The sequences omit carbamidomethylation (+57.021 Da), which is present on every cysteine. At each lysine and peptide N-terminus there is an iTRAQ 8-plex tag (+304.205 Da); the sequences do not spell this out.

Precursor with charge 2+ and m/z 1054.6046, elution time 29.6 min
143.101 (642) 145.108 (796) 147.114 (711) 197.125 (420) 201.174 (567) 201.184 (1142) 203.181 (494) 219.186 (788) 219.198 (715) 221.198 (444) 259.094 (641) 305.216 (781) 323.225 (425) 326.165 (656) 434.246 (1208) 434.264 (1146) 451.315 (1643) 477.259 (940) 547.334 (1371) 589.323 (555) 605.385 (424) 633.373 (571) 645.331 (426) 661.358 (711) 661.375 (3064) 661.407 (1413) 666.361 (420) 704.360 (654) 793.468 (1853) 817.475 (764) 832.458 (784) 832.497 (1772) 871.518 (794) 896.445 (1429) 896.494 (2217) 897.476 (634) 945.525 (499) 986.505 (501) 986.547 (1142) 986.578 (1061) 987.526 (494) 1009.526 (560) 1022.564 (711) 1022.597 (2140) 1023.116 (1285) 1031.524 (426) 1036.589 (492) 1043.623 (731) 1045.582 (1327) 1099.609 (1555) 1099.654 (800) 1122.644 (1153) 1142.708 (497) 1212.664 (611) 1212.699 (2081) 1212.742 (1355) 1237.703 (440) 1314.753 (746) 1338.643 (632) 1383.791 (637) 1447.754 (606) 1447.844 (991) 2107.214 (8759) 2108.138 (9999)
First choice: ELNPIDIIPGGSM(+15.99)K
Certainty: confident, 98%
Elemental formula: C79[13C]14H158N22[15N]2O28S
Precursor error: +6.5 ppm
Bond coverage: 8 of 13
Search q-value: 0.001
Peaks accounted for: 451.315 is y1, 896.494 is y6, 1122.644 is y8, 434.246 is b1, 547.334 is b2, 661.375 is b3, 871.518 is b5, 986.547 is b6, 1099.609 is b7, 1212.699 is b8, 633.373 is a3, 1022.597 is precursor-CH4SO^2, 1045.582 is precursor-H2O^2

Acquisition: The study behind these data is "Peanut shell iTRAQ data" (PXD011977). Species: Arachis hypogaea. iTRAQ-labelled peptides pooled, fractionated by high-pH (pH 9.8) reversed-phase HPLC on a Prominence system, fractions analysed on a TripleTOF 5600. Sample conditions: run type: fraction series; material: shell; extract: high-pH reversed-phase peptide fraction; itraq channels: mixed treatment conditions. Protease: trypsin. Source instrument: TripleTOF 5600.